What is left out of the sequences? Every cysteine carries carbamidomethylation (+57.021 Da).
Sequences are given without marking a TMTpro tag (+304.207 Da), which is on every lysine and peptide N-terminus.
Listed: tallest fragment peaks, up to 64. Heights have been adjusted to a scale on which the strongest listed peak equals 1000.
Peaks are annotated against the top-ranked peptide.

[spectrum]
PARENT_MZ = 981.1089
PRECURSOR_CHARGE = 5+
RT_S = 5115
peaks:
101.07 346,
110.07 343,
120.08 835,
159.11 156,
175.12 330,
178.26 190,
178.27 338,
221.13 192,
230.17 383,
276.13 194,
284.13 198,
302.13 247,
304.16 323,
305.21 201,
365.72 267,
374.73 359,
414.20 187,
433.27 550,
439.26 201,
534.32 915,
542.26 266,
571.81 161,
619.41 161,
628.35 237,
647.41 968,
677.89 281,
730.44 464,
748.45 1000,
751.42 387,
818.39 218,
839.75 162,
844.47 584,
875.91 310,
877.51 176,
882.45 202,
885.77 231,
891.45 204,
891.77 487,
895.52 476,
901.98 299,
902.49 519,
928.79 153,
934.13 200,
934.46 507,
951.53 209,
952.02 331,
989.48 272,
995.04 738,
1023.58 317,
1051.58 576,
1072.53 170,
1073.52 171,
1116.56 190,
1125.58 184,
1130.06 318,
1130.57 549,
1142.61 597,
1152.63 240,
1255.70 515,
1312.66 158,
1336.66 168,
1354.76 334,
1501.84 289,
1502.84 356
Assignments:
- 175.12: y1 +R
- 304.16: y2 +E
- 1142.61: y6
- 571.81: y6 2+
- 1255.70: y7 +L
- 628.35: y7 2+
- 1354.76: y8 +V
- 677.89: y8 2+
- 1501.84: y9 +F
- 751.42: y9 2+
- 844.47: y11 2+ +SV
- 901.98: y12 2+ +D
- 951.53: y13 2+ +V
- 995.04: y14 2+ +S
- 1051.58: y15 2+ +L
- 433.27: b1 +Q
- 534.32: b2 +T
- 647.41: b3 +I
- 748.45: b4 +T
- 895.52: b5 +F
- 1023.58: b6 +Q
- 1152.63: b7 +E
- 1312.66: b8 +C
- 818.39: b11 2+ +AHD
- 875.91: b12 2+ +D
- 989.48: b14 2+ +AR
- 1073.52: b16 2+ +PA
- 1130.06: b17 2+ +L
- 1336.66: b21 2+
- 891.45: b21 3+
- 934.13: b22 3+ +Q
- 1125.58: y6-NH3
- 730.44: b4-H2O
- 877.51: b5-H2O
- 619.41: a3
- 276.13: FQ internal
- 284.13: SVD-H2O internal
- 302.13: SVD internal
- 414.20: PSTQ internal
- 542.26: PSTQQ internal
- 101.07: imm Q
- 110.07: imm H
- 120.08: imm F
- 305.21: whole tag
- 891.77: b21 3+ isotope
- 902.49: y12 2+ isotope
- 934.46: b22 3+ isotope
- 952.02: y13 2+ isotope
- 1130.57: b17 2+ isotope
- 1502.84: y9 isotope
Putative peptide: QTITFQECAHDDARPALPSTQQLSVDSVFVLYNKEER [very high]
Elemental formula: C202[13C]14H340N54[15N]4O69S; Monoisotopic mass: 4900.4951 Da; Precursor error: +2.7 ppm; Explained intensity: 86%; Bond coverage: 25 of 36; Species: Mus musculus; Observed mass: 4900.508 Da

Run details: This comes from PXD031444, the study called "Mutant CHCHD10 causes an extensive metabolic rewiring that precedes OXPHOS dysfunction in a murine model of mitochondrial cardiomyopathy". In terms of species, the sample is from Mus musculus. Sample details: material: heart. Proteolytic enzyme: trypsin. Mass spectrometer: Orbitrap Fusion Lumos. Fragmentation method: HCD.